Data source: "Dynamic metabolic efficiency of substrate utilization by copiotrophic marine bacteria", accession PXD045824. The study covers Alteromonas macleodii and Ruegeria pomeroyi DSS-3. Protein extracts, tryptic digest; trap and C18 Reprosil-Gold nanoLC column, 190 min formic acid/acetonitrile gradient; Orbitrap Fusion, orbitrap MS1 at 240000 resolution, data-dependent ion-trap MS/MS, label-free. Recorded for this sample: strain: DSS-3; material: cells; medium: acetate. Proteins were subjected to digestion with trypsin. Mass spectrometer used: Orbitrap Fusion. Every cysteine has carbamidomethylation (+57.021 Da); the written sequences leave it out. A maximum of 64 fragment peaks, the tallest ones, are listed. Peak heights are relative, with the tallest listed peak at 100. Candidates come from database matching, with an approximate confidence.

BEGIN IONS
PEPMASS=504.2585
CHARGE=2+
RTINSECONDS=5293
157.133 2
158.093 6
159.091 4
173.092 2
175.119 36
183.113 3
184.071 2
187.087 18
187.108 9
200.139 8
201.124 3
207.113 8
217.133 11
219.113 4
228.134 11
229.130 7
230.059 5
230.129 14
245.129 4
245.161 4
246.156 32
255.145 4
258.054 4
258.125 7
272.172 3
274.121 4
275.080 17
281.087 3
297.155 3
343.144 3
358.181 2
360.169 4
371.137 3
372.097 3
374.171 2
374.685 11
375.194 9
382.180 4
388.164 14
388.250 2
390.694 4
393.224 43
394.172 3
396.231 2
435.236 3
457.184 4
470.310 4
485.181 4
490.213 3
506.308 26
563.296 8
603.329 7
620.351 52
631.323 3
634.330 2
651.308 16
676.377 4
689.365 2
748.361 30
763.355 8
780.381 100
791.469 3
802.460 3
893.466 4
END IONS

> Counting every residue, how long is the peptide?
Length: 9 residues.

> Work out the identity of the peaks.
y1 +R = 175.119 | y2 +A = 246.156 | y3 +F = 393.224 | y4 +L = 506.308 | y5 +N = 620.351 | y6 +C = 780.381 | y6 2+ = 390.694 | y7 +I = 893.466 | b3 +GGI = 228.134 | b4 +C = 388.164 | y1-NH3 = 158.093 | y2-NH3 = 229.130 | y5-NH3 = 603.329 | y6-NH3 = 763.355 | y6-NH3 2+ = 382.180 | b5-NH3 = 485.181 | a3 = 200.139 | a4 = 360.169 | internal FA = 219.113 | internal IC = 274.121 | internal CN = 275.080

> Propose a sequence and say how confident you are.
GGICNLFAR, probability 99%

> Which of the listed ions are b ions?
b3 and b4.

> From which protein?
Succinyl-diaminopimelate desuccinylase (dapE, Q5LN80, Ruegeria pomeroyi), residues 46 to 54.